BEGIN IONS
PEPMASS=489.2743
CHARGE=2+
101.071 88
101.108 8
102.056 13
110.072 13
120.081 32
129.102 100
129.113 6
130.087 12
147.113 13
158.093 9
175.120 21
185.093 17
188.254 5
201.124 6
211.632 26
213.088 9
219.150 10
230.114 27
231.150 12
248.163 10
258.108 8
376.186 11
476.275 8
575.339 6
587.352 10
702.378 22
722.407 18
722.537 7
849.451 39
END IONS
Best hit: KFDELIGR - 0.98
PTMs: none
Calculated mass: 976.5342 Da
Precursor error: -0.1 ppm
Matched intensity: 28%
Backbone bonds with an ion: 4 of 7
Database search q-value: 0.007
From protein: Glutamate synthase [NADPH] large chain (gltB1, Q0K672)
Residues: 1246-1253
Taxon: Cupriavidus necator
Neutral mass: 976.534 Da
Order not shown by the fragments: E4-G7
Fragment assignments: 101.108 (a1) | 102.056 (Imm-E) | 120.081 (Imm-F) | 129.113 (Imm-R) | 158.093 (y1-17) | 175.120 (y1) | 587.352 (y5) | 702.378 (y6) | 849.451 (y7)

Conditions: The sample was taken from Cupriavidus necator H16. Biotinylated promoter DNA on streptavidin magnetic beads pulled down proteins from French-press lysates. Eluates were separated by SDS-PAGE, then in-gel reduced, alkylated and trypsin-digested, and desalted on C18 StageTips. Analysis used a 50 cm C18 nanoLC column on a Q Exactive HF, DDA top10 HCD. Proteins were digested with trypsin. Source instrument: Q Exactive HF. The peak lists were processed by MaxQuant, which moves fragments of known charge to their 1+ m/z.